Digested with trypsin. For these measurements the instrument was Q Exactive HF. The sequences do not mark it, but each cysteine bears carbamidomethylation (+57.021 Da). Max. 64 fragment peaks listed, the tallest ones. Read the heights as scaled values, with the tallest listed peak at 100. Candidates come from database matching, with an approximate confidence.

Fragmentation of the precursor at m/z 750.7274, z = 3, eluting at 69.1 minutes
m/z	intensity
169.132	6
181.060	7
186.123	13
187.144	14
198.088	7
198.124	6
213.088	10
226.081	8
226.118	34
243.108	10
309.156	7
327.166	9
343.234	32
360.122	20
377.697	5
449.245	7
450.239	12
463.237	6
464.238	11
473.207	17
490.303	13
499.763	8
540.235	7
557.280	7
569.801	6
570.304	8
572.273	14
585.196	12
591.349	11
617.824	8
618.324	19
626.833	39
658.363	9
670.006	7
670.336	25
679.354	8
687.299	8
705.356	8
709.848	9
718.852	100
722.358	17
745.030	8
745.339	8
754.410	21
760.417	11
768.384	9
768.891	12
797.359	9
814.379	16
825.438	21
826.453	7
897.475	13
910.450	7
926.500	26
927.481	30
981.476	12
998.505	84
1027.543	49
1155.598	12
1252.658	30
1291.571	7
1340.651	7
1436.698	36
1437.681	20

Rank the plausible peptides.
KHQYEAGLAPQTTAYTFPVK
Confidence: 0.99
Could also be: none

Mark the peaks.
y3	343.234
y4	490.303
y5	591.349
y6	754.410
y7	825.438
y8	926.500
y9	1027.543
y10	1155.598
y11	1252.658
y11++	626.833
b4	557.280
b7	814.379
b8	927.481
b8++	464.238
b9	998.505
b9++	499.763
y10-NH3++	569.801
y11-H2O++	617.824
y11-NH3++	618.324
b7-NH3	797.359
b8-NH3	910.450
b9-NH3	981.476
internal-PQ-CO	198.124
internal-PQ	226.118
internal-PQT-H2O	309.156
internal-PQT	327.166
y10-NH3++ iso1	570.304